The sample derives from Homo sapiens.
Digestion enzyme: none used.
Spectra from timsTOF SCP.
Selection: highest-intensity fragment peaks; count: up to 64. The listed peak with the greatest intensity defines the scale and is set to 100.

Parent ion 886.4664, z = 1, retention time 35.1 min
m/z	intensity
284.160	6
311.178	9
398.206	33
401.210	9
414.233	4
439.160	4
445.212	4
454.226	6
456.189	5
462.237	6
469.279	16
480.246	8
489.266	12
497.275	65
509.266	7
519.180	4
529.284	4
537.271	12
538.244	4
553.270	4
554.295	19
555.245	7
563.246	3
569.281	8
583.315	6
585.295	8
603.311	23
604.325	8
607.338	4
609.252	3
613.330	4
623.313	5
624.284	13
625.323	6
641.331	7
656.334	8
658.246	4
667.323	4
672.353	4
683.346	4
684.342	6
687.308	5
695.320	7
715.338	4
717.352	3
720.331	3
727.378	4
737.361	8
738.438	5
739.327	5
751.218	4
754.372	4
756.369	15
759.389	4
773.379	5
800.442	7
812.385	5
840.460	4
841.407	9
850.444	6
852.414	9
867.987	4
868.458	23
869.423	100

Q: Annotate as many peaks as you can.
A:
- b3, 284.16
- internal-PVN, 311.18
- b4, 398.21
- a5, 469.28
- b5-NH3, 480.25
- y5, 489.27
- b5, 497.28
- b6-NH3, 537.27
- b6, 554.30
- y6-H2O, 585.30
- y6, 603.31
- a7, 613.33
- b7-H2O, 623.31
- b7, 641.33
- b8-H2O, 737.36
- precursor-H2O, 868.46
- precursor-NH3, 869.42

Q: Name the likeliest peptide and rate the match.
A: SPVNVGSNL (high, 99%)

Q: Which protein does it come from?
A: Zinc finger protein 827 (ZNF827, Q17R98), residues 146 to 154.

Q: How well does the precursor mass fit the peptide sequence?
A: Computed m/z 886.4629, giving +4.0 ppm error.

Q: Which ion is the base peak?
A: The peak at m/z 869.423 is the ion precursor-NH3, which here means the whole peptide after loss of ammonia.